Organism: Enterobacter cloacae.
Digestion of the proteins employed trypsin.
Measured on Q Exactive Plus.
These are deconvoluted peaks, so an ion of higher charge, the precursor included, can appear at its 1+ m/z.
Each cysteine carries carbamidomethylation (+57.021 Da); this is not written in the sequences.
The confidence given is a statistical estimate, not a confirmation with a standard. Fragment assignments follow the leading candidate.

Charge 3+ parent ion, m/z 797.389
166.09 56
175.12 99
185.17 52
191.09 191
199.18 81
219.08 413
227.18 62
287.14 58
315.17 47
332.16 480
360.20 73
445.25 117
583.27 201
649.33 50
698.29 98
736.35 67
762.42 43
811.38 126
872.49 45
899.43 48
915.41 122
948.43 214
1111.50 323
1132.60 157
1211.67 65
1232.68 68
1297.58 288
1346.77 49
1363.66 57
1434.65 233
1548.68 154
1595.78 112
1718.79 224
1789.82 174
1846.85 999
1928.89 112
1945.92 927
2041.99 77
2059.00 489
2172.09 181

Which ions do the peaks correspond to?
y1 +R at 175.12; y4 +MNY at 583.27; y5 +D at 698.29; y6 +L at 811.38; y7 +H at 948.43; y8 +Y at 1111.50; y9 +W at 1297.58; y10 +H at 1434.65; y11 +N at 1548.68; y13 +GL at 1718.79; y14 +A at 1789.82; y15 +G at 1846.85; y16 +V at 1945.92; y17 +I at 2059.00; y18 +I at 2172.09; b2 +SM at 219.08; b3 +I at 332.16; b4 +I at 445.25; y15-NH3(2+) at 915.41; y16-NH3 at 1928.89; y17-NH3 at 2041.99; a2 at 191.09; II-CO internal at 199.18; II internal at 227.18

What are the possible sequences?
{"SMIIVGAGLNHWYHLDMNYR": "firm"}

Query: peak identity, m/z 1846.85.
The ion y15 gives the peak at m/z 1846.85; it corresponds to the last 15 residues (GAGLNHWYHLDMNYR), charge 1+.

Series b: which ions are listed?
b2, b3 and b4.

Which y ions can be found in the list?
y1, y4, y5, y6, y7, y8, y9, y10, y11, y13, y14, y15, y16, y17 and y18.

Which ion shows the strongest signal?
m/z 1846.85 = y15; the last 15 residues (GAGLNHWYHLDMNYR), charge 1+.